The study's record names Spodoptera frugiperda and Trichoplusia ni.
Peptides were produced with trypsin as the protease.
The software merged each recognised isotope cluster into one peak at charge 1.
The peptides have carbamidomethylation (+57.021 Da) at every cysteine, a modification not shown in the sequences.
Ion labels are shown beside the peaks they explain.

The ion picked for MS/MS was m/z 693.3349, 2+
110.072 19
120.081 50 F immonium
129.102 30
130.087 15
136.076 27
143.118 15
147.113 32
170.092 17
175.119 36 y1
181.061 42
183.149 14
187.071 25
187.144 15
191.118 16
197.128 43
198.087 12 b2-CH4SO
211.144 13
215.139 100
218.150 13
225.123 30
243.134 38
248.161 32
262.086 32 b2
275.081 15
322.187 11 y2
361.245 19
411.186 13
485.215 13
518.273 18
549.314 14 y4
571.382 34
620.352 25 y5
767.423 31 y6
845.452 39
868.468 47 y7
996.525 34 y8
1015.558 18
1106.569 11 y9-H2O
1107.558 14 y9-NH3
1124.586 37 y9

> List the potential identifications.
NM[Oxidation]QQTFANLFR [very high]